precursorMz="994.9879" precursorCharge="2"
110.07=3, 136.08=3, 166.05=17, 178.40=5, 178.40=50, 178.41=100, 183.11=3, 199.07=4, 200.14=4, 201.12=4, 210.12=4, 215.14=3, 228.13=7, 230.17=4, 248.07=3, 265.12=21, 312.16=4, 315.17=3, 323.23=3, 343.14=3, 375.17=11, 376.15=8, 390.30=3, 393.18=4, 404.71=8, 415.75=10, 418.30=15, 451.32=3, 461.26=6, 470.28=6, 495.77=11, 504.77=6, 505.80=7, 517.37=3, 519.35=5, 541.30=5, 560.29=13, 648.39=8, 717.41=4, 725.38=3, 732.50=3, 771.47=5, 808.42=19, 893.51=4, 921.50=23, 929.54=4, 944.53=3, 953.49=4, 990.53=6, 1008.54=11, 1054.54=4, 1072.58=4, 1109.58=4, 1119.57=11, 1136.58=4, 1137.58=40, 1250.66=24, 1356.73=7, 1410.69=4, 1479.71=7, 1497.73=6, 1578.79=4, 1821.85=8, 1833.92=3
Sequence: (+304.21)-ITEC(+57.02)LSELC(+57.02)SVQVM(+15.99) - very high
Chemical formula: C76[13C]7H142N18[15N]2O29S3 | Calculated mass: 1987.9589 Da | Mass error: +1.2 ppm | Matched intensity: 44% | Organism: Homo sapiens | Residues whose order the peaks leave open: none
Fragment assignments: 166.05 = y1, 201.12 = y2-CH4SO, 265.12 = y2, 315.17 = int(SVQ), 375.17 = y3-H2O, 376.15 = y3-NH3, 390.30 = a1, 393.18 = y3, 418.30 = b1, 519.35 = b2, 648.39 = b3, 808.42 = b4, 893.51 = a5, 921.50 = b5, 990.53 = b6-H2O, 1008.54 = b6, 1109.58 = a7, 1119.57 = b7-H2O, 1137.58 = b7, 1250.66 = b8, 1410.69 = b9, 1479.71 = b10-H2O, 1497.73 = b10, 1578.79 = b11-H2O

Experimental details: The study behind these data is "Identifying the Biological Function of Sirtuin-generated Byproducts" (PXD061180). Sample: Homo sapiens. Conditions of this sample: strain: HCT116; material: cell lysate; extract: soluble fraction after 48-58 °C heat gradient; multiplexed treatments: water control, O-acetyl-ADP-ribose, ADP-ribose, nicotinamide, NAD, AMP (1 mM each). Digestion enzyme: trypsin. Instrument: Orbitrap Fusion Lumos, HCD.